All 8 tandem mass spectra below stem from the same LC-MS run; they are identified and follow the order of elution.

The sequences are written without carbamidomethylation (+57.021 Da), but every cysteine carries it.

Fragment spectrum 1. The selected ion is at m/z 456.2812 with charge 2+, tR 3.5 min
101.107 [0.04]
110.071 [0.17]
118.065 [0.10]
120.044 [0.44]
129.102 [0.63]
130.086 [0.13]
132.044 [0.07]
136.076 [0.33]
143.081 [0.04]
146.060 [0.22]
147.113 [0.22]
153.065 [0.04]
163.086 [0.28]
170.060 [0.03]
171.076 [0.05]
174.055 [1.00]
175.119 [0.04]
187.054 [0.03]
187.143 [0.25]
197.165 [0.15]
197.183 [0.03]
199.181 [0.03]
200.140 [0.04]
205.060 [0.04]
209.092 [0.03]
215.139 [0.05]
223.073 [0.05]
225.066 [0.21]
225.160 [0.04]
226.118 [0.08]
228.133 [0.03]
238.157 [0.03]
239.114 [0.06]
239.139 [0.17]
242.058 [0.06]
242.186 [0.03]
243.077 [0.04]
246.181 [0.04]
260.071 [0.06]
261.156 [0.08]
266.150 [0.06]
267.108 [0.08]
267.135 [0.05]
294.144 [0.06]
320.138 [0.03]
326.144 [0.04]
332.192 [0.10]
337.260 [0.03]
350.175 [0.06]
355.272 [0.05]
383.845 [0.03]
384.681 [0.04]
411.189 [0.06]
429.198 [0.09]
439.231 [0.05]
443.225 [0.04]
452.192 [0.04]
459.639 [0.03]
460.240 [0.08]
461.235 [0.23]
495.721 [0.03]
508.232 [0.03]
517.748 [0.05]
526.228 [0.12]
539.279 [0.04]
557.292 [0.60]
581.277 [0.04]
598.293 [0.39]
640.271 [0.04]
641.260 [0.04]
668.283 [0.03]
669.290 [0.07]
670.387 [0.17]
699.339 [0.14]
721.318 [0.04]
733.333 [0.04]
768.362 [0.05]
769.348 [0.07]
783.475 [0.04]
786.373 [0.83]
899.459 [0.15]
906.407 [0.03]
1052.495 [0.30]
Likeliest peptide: KLLPPSEK, 90%
Ion assignments: a1 = 101.107 | y1-H2O = 129.102 | y1-NH3 = 130.086 | y1 = 147.113 | b2-NH3 = 225.160 | b2 = 242.186 | b3-H2O = 337.260 | b3 = 355.272 | y4 = 460.240 | y5-H2O = 539.279 | y5 = 557.292

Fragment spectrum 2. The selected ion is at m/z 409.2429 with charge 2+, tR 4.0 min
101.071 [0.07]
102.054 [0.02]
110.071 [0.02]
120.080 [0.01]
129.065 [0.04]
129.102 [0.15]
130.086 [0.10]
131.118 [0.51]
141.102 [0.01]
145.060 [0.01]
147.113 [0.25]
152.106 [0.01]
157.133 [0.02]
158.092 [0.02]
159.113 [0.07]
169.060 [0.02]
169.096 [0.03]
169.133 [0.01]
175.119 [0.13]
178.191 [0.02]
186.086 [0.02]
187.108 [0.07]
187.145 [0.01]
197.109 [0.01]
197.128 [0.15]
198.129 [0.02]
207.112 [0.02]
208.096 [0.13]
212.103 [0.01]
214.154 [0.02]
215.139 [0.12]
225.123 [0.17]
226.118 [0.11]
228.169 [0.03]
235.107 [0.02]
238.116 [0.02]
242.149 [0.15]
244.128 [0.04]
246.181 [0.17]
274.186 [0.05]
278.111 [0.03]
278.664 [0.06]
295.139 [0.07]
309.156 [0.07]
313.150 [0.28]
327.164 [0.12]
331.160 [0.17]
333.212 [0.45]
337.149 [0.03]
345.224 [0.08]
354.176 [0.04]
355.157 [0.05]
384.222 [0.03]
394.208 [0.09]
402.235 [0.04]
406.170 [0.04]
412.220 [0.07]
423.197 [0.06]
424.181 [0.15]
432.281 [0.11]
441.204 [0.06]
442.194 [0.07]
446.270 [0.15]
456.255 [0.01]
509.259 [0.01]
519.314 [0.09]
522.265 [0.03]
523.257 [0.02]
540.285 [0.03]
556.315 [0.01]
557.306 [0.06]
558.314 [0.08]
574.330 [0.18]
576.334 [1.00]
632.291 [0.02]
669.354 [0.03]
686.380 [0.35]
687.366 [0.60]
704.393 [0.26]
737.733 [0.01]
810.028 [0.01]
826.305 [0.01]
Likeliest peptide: LQGSVSVK, 99%
Ion assignments: imm. Q = 101.071 | y1-H2O = 129.102 | y1-NH3 = 130.086 | internal GS = 145.060 | y1 = 147.113 | internal QG-CO = 158.092 | internal SV-CO = 159.113 | internal SV-H2O = 169.096 | internal QG = 186.086 | internal SV = 187.108 | a2 = 214.154 | b2-NH3 = 225.123 | internal GSV-H2O = 226.118 | y2-H2O = 228.169 | b2 = 242.149 | internal GSV = 244.128 | y2 = 246.181 | internal GSVS = 331.160 | y3 = 333.212 | y4 = 432.281 | y5 = 519.314 | y6 = 576.334 | y7-H2O = 686.380 | y7-NH3 = 687.366 | y7 = 704.393

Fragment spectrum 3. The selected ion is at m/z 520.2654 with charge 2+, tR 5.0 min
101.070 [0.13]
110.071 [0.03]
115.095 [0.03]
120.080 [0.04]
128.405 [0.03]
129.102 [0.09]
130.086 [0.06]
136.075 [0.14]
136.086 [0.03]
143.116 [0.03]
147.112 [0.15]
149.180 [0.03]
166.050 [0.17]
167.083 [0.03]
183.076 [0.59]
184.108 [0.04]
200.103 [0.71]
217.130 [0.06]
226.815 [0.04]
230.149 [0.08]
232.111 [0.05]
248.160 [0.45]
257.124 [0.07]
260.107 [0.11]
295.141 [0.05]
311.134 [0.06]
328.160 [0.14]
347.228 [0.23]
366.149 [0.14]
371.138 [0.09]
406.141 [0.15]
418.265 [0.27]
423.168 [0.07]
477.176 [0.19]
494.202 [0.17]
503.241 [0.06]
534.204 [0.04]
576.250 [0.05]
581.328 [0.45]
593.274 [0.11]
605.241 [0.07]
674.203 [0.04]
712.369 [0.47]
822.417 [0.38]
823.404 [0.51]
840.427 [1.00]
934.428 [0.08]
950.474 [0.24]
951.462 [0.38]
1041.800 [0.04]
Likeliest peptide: AQQMYAVTK, 99%
Ion assignments: imm. Q = 101.070 | y1-H2O = 129.102 | y1-NH3 = 130.086 | imm. Y = 136.075 | y1 = 147.112 | b2-NH3 = 183.076 | b2 = 200.103 | y2-H2O = 230.149 | internal QM-CO = 232.111 | y2 = 248.160 | internal QQ = 257.124 | internal QM = 260.107 | b3-NH3 = 311.134 | b3 = 328.160 | y3 = 347.228 | internal MYA = 366.149 | y4 = 418.265 | internal QMY = 423.168 | internal QMYA = 494.202 | y5 = 581.328 | b5-NH3 = 605.241 | y6 = 712.369 | y7-H2O = 822.417 | y7-NH3 = 823.404 | y7 = 840.427 | y8-H2O = 950.474 | y8-NH3 = 951.462

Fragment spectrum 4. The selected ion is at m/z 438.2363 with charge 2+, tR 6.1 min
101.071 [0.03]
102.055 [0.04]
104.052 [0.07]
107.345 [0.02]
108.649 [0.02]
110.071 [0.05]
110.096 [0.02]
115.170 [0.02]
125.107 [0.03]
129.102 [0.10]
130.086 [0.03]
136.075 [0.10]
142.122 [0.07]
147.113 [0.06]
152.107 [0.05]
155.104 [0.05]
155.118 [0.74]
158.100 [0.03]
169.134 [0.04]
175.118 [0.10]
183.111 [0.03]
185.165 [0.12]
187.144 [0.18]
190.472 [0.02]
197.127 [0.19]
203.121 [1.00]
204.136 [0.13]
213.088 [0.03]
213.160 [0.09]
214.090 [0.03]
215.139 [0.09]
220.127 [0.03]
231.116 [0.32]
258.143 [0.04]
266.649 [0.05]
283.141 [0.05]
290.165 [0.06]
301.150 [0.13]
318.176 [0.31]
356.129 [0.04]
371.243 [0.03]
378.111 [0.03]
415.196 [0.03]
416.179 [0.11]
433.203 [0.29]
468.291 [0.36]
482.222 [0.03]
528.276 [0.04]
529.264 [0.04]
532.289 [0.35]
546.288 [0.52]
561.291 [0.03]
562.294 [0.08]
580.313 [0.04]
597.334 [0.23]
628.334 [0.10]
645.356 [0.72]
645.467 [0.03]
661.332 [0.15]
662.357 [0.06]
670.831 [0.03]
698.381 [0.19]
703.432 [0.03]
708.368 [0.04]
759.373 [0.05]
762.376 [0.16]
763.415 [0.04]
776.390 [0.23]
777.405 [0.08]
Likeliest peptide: VMVLDNGK, 99%
Ion assignments: imm. M = 104.052 | y1-H2O = 129.102 | y1-NH3 = 130.086 | y1 = 147.113 | internal VL-CO = 185.165 | a2 = 203.121 | y2 = 204.136 | internal VL = 213.160 | b2 = 231.116 | y3-NH3 = 301.150 | y3 = 318.176 | y4-H2O = 415.196 | y4-NH3 = 416.179 | y4 = 433.203 | y5-H2O = 528.276 | y5-NH3 = 529.264 | y5 = 546.288 | y6-NH3 = 628.334 | y6 = 645.356 | y7-NH3 = 759.373 | y7 = 776.390

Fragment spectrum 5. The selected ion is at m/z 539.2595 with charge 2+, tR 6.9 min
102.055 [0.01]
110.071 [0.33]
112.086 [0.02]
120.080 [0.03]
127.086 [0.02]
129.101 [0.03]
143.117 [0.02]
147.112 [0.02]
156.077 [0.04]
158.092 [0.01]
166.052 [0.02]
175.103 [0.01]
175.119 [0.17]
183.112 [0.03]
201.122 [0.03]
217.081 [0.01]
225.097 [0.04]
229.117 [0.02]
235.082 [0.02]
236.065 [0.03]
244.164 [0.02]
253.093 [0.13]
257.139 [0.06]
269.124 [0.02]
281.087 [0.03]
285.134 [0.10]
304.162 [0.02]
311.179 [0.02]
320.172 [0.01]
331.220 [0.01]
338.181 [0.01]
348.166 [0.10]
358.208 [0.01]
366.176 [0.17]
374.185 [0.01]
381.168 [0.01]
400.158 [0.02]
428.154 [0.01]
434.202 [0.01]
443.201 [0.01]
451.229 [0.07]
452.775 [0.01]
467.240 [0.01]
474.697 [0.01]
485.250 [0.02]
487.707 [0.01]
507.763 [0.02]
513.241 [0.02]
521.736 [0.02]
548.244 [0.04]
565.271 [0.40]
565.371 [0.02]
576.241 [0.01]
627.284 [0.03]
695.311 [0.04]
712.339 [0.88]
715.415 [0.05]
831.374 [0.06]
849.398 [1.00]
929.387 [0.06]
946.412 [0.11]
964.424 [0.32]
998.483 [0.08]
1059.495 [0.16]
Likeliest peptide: LDHFNFER, 99%
Ion assignments: imm. E = 102.055 | imm. H = 110.071 | imm. R-NH3 = 112.086 | imm. F = 120.080 | y1-NH3 = 158.092 | y1 = 175.119 | a2 = 201.122 | internal DH-CO = 225.097 | b2 = 229.117 | internal DH = 253.093 | internal HF-CO = 257.139 | internal HF = 285.134 | y2 = 304.162 | a3 = 338.181 | b3-H2O = 348.166 | b3 = 366.176 | internal DHF = 400.158 | y3-NH3 = 434.202 | b7-H2O 2+ = 443.201 | y3 = 451.229 | a4 = 485.250 | b4 = 513.241 | y4-NH3 = 548.244 | y4 = 565.271 | b5 = 627.284 | y5-NH3 = 695.311 | y5 = 712.339 | y6 = 849.398 | y7-H2O = 946.412 | y7 = 964.424

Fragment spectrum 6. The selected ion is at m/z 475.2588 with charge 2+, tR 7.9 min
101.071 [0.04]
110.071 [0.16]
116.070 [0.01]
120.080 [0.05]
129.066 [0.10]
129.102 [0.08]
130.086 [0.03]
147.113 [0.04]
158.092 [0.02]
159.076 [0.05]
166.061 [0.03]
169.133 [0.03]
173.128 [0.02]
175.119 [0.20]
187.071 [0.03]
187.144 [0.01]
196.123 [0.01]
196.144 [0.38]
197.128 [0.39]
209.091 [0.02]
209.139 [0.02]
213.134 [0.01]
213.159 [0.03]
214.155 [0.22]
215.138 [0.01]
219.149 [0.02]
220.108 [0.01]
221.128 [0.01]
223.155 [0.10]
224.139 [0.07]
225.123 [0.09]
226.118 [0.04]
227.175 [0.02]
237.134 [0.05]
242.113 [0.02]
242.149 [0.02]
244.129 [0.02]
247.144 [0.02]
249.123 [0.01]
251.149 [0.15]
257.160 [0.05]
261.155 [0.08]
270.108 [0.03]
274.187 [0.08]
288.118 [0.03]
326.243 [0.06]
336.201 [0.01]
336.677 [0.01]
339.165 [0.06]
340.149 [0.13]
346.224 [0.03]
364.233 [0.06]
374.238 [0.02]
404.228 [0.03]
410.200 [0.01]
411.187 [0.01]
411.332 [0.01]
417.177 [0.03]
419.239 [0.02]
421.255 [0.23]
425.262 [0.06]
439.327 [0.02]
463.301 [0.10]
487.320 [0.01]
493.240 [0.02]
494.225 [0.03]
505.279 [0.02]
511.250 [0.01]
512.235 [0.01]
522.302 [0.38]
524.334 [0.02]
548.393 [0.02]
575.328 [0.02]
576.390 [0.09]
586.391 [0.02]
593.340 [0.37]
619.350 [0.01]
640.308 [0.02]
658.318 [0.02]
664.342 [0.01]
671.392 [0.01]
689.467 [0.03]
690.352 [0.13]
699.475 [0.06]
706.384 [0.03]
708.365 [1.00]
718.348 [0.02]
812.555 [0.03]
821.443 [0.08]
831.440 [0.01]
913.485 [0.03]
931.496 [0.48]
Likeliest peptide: QIDATFVR, 99%
Ion assignments: a1 = 101.071 | imm. F = 120.080 | y1-NH3 = 158.092 | internal DA-CO = 159.076 | y1 = 175.119 | internal DA = 187.071 | a2 = 214.155 | internal FV-CO = 219.149 | internal TF-CO = 221.128 | b2-H2O = 224.139 | b2-NH3 = 225.123 | b2 = 242.149 | internal FV = 247.144 | internal TF = 249.123 | y2-NH3 = 257.160 | internal DAT-H2O = 270.108 | y2 = 274.187 | internal DAT = 288.118 | b3-H2O = 339.165 | b3-NH3 = 340.149 | y3-NH3 = 404.228 | b4-H2O = 410.200 | b4-NH3 = 411.187 | y3 = 421.255 | y4-NH3 = 505.279 | b5-H2O = 511.250 | b5-NH3 = 512.235 | y4 = 522.302 | y5-H2O = 575.328 | y5 = 593.340 | b6-H2O = 658.318 | y6-H2O = 690.352 | y6 = 708.365 | y7 = 821.443

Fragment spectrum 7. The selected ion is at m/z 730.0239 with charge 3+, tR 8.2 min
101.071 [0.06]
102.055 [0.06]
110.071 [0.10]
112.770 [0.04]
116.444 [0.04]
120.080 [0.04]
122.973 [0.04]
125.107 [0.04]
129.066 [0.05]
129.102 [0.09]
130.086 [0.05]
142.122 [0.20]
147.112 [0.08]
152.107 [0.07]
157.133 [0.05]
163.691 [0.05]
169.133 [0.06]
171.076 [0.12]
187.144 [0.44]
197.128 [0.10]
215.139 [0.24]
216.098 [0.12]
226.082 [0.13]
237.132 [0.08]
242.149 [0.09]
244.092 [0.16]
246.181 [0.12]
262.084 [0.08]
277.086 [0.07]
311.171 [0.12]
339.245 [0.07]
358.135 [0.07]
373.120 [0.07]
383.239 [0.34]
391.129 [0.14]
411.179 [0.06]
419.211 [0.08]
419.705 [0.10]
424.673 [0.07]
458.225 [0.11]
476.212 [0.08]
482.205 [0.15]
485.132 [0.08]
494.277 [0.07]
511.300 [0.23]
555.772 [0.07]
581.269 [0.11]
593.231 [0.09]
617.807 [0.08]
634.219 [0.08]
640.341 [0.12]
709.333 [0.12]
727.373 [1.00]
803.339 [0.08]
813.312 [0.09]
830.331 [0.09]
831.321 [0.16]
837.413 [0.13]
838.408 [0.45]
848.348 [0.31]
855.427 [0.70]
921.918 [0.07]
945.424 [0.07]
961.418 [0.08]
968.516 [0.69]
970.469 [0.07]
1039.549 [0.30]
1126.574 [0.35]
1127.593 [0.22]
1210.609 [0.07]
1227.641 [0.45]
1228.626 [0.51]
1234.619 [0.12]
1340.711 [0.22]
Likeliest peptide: LTNENM[Oxidation]EITSALQSEQHVK, 99%
Ion assignments: imm. Q = 101.071 | imm. E = 102.055 | imm. H = 110.071 | y1-H2O = 129.102 | y1-NH3 = 130.086 | y1 = 147.112 | a2 = 187.144 | b2-H2O = 197.128 | b2 = 215.139 | internal TN = 216.098 | internal NE-H2O = 226.082 | internal HV = 237.132 | internal LQ = 242.149 | internal NE = 244.092 | y2 = 246.181 | internal NM[Oxidation] = 262.084 | internal M[Oxidation]E = 277.086 | b3-H2O = 311.171 | internal NEN = 358.135 | internal ENM[Oxidation]-H2O = 373.120 | y3 = 383.239 | internal ENM[Oxidation] = 391.129 | y7-H2O 2+ = 419.211 | y7-NH3 2+ = 419.705 | b4 = 458.225 | y4-NH3 = 494.277 | y4 = 511.300 | y5 = 640.341 | y6 = 727.373 | b7-H2O = 830.331 | b7-NH3 = 831.321 | y7-H2O = 837.413 | y7-NH3 = 838.408 | b7 = 848.348 | y7 = 855.427 | y16-NH3 2+ = 921.918 | b8 = 961.418 | y8 = 968.516 | y9 = 1039.549 | y10 = 1126.574 | y11-NH3 = 1210.609 | y11 = 1227.641 | y12 = 1340.711

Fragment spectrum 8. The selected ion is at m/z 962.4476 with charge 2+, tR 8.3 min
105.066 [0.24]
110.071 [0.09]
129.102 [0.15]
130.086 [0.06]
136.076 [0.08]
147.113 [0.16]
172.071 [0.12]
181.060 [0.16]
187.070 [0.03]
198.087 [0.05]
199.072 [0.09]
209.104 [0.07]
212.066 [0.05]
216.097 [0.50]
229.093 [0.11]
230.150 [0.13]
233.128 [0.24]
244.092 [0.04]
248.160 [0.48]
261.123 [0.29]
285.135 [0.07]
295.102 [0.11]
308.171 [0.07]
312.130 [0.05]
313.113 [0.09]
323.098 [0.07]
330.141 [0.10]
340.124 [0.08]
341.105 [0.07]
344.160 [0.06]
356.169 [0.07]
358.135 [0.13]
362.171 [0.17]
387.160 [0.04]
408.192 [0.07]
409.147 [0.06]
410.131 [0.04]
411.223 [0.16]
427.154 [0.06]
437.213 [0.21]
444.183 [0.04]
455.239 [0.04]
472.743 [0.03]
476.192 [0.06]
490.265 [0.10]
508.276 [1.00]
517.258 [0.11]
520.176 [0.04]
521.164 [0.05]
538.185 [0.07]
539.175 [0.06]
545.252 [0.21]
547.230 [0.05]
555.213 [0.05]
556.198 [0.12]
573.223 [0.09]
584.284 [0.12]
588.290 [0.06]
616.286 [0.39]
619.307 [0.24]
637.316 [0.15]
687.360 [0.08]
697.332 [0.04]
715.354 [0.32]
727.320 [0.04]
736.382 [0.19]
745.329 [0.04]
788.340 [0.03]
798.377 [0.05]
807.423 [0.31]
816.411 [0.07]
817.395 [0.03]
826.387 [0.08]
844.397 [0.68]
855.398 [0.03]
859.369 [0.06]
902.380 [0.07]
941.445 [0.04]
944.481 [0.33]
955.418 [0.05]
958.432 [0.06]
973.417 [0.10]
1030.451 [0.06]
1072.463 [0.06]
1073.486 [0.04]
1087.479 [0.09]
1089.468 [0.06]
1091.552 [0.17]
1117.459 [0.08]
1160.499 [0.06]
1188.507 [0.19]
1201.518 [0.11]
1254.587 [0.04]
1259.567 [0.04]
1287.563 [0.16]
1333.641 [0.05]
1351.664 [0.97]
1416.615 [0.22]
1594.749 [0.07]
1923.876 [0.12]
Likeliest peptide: SQNGGEPYFHAVEPYTK, 99%
Ion assignments: imm. H = 110.071 | y1-H2O = 129.102 | y1-NH3 = 130.086 | imm. Y = 136.076 | y1 = 147.113 | internal NG = 172.071 | internal GE = 187.070 | b2-H2O = 198.087 | b2-NH3 = 199.072 | internal HA = 209.104 | b2 = 216.097 | internal NGG = 229.093 | y2-H2O = 230.150 | internal PY-CO = 233.128 | internal GGE = 244.092 | y2 = 248.160 | internal PY = 261.123 | internal FH = 285.135 | internal HAV = 308.171 | b3-H2O = 312.130 | b3-NH3 = 313.113 | b3 = 330.141 | internal PYT-H2O = 344.160 | internal FHA = 356.169 | internal NGGE = 358.135 | internal PYT = 362.171 | b4 = 387.160 | internal PYF = 408.192 | y3 = 411.223 | b5-NH3 = 427.154 | internal HAVE = 437.213 | b5 = 444.183 | internal FHAV = 455.239 | y8 2+ = 472.743 | y4-H2O = 490.265 | y4 = 508.276 | internal PYFH = 545.252 | b6-H2O = 555.213 | b6-NH3 = 556.198 | b6 = 573.223 | internal PYFHA = 616.286 | y5-H2O = 619.307 | y5 = 637.316 | internal PYFHAV = 715.354 | y6 = 736.382 | y7 = 807.423 | y8 = 944.481 | a10 = 1089.468 | y9 = 1091.552 | b10 = 1117.459 | b11 = 1188.507 | b12 = 1287.563 | y11 = 1351.664 | b13 = 1416.615 | y14 = 1594.749 | p = 1923.876

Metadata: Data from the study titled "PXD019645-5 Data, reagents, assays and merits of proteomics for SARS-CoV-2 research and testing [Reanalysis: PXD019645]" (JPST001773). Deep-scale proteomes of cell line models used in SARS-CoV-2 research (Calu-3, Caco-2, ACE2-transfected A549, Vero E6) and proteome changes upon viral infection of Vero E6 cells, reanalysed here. The peptides result from digestion with trypsin. For these measurements the instrument was Orbitrap Fusion Lumos.